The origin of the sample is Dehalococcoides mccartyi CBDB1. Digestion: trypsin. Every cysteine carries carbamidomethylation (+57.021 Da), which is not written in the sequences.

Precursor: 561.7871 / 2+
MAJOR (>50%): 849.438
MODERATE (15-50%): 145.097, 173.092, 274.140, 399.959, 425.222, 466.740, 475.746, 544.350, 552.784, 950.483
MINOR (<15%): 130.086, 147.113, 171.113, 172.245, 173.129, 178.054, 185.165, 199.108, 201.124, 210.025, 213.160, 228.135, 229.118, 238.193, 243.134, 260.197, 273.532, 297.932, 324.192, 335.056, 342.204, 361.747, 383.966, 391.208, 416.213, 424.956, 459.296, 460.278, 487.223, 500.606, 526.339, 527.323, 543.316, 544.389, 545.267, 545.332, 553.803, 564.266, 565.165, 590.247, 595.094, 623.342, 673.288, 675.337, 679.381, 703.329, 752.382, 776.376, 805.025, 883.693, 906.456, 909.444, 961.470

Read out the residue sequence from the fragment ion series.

Precursor: m/z 561.7871; charge: 2+; neutral mass: 1121.560 Da.

The y ladder begins at 19.018 (water plus a proton) and is read from the C-terminus:
y1 147.113: +128.095 = K
y2 260.197: +113.084 = L/I
y4 460.278: +200.081 = possibly A + E
y5 623.342: +163.064 = Y
y6 752.382: +129.040 = E
y7 849.438: +97.056 = P
y8 950.483: +101.045 = T
From the last y ion up to MH+: 172.08 = possibly A + T

b series, read from the N-terminus, starting from a proton (1.007):
b2 173.092: +172.085 = possibly A + T
b3 274.140: +101.048 = T

Putting the steps together: (172.085 Da)TPEY(200.081 Da)LK. This is not a full sequence. Any L could be I.

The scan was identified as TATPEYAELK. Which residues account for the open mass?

172.085 Da is TA, whose residues add up to 172.085.
200.081 Da is AE, whose residues add up to 200.080.
Whole peptide: calculated 1121.560 Da, measured 1121.560.

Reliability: 99%
Peaks accounted for: y1-NH3 (130.086), a2 (145.097), y1 (147.113), internal TP-CO (171.113), b2 (173.092), internal TP (199.108), internal EL (243.134), y2 (260.197), b3 (274.140), y7-H2O++ (416.213), y7++ (425.222), y4 (460.278), y8-H2O++ (466.740), y8++ (475.746), prec-H2O++ (552.784), internal PEYAE (590.247), y5 (623.342), internal PEYAEL (703.329), y6 (752.382), y7 (849.438), y8 (950.483)